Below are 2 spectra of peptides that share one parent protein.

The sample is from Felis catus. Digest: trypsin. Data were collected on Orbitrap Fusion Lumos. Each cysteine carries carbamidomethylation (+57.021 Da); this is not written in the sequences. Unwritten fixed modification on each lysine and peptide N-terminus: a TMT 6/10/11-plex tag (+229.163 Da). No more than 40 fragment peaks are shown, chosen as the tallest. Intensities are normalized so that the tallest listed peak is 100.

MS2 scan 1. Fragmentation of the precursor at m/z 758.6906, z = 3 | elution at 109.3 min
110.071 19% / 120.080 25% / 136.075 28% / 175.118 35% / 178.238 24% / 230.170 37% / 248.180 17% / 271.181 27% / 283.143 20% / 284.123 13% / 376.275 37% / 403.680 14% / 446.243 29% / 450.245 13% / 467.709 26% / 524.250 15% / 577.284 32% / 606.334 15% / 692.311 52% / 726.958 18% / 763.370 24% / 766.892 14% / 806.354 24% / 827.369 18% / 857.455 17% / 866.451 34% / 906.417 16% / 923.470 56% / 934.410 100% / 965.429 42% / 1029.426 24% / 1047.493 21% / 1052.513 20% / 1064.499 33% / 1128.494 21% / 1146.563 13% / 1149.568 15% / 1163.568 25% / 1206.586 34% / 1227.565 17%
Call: TDMDNQIVVSDYVQM[Oxidation]DR, firm
Matched peaks:
110.071 19% = unknown / 120.080 25% = unknown / 136.075 28% = immonium Y / 175.118 35% = y1 / 178.238 24% = unknown / 230.170 37% = intact tag / 248.180 17% = unknown / 271.181 27% = unknown / 283.143 20% = unknown / 284.123 13% = unknown / 376.275 37% = unknown / 403.680 14% = unknown / 446.243 29% = b2 / 450.245 13% = unknown / 467.709 26% = unknown / 524.250 15% = unknown / 577.284 32% = b3 / 606.334 15% = unknown / 692.311 52% = b4 / 726.958 18% = unknown / 763.370 24% = y6-64 / 766.892 14% = unknown / 806.354 24% = b5 / 827.369 18% = y6 / 857.455 17% = unknown / 866.451 34% = unknown / 906.417 16% = a6 / 923.470 56% = unknown / 934.410 100% = b6 / 965.429 42% = y8-64 / 1029.426 24% = y8 / 1047.493 21% = b7 / 1052.513 20% = unknown / 1064.499 33% = y9-64 / 1128.494 21% = y9 / 1146.563 13% = b8 / 1149.568 15% = unknown / 1163.568 25% = y10-64 / 1206.586 34% = unknown / 1227.565 17% = y10

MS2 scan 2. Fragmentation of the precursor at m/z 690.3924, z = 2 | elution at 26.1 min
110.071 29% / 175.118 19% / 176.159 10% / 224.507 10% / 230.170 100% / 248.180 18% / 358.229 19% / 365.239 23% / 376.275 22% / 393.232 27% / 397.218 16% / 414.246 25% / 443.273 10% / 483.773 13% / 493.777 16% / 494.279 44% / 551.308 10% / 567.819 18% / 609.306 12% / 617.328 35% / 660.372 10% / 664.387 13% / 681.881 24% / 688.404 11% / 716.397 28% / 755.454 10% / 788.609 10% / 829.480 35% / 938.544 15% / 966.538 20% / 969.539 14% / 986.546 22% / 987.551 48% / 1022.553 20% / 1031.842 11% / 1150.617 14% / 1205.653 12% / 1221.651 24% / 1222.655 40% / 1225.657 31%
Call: QMQVLHPAAR, firm
Matched peaks:
110.071 29% = immonium H / 175.118 19% = y1 / 176.159 10% = unknown / 224.507 10% = unknown / 230.170 100% = intact tag / 248.180 18% = unknown / 358.229 19% = b1 / 365.239 23% = unknown / 376.275 22% = unknown / 393.232 27% = unknown / 397.218 16% = y4-17 / 414.246 25% = y4 / 443.273 10% = unknown / 483.773 13% = b6^2+ / 493.777 16% = unknown / 494.279 44% = unknown / 551.308 10% = y5 / 567.819 18% = b8^2+ / 609.306 12% = unknown / 617.328 35% = b3 / 660.372 10% = unknown / 664.387 13% = y6 / 681.881 24% = p-17^2+ / 688.404 11% = a4 / 716.397 28% = b4 / 755.454 10% = unknown / 788.609 10% = unknown / 829.480 35% = b5 / 938.544 15% = a6 / 966.538 20% = b6 / 969.539 14% = unknown / 986.546 22% = unknown / 987.551 48% = unknown / 1022.553 20% = y9 / 1031.842 11% = unknown / 1150.617 14% = unknown / 1205.653 12% = unknown / 1221.651 24% = unknown / 1222.655 40% = unknown / 1225.657 31% = unknown

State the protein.
T-complex protein 1 subunit delta (CCT4, A0ABI7VRY6).

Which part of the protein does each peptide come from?
QMQVLHPAAR (169-178), TDMDNQIVVSDYVQMDR (347-363).

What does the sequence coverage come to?
Covered: 27 of 628 residues = 4%.